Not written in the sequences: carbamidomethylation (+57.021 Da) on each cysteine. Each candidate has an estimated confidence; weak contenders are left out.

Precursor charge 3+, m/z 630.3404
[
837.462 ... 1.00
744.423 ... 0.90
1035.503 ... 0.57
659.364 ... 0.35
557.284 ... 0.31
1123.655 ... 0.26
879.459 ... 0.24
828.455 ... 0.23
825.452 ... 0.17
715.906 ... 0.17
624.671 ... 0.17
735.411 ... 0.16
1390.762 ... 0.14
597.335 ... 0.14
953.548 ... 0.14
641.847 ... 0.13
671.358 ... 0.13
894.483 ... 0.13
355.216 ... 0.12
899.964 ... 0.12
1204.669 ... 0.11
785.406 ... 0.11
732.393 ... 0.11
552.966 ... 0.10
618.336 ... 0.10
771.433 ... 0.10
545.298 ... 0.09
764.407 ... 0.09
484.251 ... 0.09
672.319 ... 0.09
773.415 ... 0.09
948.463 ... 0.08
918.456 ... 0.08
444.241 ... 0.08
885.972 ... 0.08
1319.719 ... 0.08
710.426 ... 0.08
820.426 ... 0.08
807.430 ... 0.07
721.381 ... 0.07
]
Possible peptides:
#1 TNWGIGHGIKDILEAHK, near certain
Formula: C85H133N25O24
Calculated mass: 1887.9955 Da
Precursor error: +2.0 ppm
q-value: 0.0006
Neutral mass: 1887.999 Da
Residues the ladder does not order: G6-H7, G8-I9, A15-K17
Fragment matches: y15++ at 837.462 | y14++ at 744.423 | y12++ at 659.364 | y10 at 1123.655 | y15-H2O++ at 828.455 | y7 at 825.452 | y13++ at 715.906 | prec-NH3+++ at 624.671 | y14-H2O++ at 735.411 | y5 at 597.335 | y8 at 953.548 | y16++ at 894.483 | y3 at 355.216 | y4 at 484.251 | b9-H2O at 918.456 | y16-NH3++ at 885.972 | y6 at 710.426 | y7-H2O at 807.430

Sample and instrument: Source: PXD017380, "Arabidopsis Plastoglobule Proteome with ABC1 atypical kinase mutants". Sample from Arabidopsis thaliana. The study asks how loss of ABC1 atypical kinases changes the protein composition of chloroplast plastoglobules and thylakoids in Arabidopsis. Wild type and null mutants abc1k1, abc1k3 and abc1k6 were grown on soil, and plastoglobule and thylakoid proteins were separated on two gels (biological replicates). Each lane was cut into gel slices and analysed by label-free LC-MS/MS. Experimental condition: strain: Col-0; time: 2.5 weeks growth; medium: soil, 16 hour photoperiod. Enzyme: trypsin. Spectra from Q Exactive.